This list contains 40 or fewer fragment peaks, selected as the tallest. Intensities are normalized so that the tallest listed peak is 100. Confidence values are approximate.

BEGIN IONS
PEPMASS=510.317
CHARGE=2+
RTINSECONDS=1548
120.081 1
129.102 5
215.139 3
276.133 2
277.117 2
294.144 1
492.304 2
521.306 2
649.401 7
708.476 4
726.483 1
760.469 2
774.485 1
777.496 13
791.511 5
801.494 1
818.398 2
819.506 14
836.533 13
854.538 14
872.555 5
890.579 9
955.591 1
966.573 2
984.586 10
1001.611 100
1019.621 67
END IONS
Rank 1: ELKKKVQF
Conf.: near certain, 99%
Alternative assignments: nothing close
Mods: none
Explained intensity: 48%
Backbone bonds with an ion: 6 of 7
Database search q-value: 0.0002
Neutral mass: 1018.619 Da
Explained peaks: {"120.081": "F immonium", "215.139": "a2", "276.133": "y2-H2O", "277.117": "y2-NH3", "294.144": "y2", "521.306": "y4", "649.401": "y5", "708.476": "b6-H2O", "726.483": "b6", "760.469": "y6-NH3", "777.496": "y6", "836.533": "b7-H2O", "854.538": "b7", "890.579": "y7", "1019.621": "precursor"}

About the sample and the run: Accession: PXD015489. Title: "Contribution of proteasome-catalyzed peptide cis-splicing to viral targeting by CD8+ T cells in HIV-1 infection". Organism of origin: Homo sapiens. The sample: strain: C8166; material: T cell line cells; treatment: HIV-1 IIIB infection; extract: HLA class I-bound peptides (W6/32 immunoprecipitation). The peptides went into the measurement without being digested by a protease. Instrument: Orbitrap Fusion Lumos.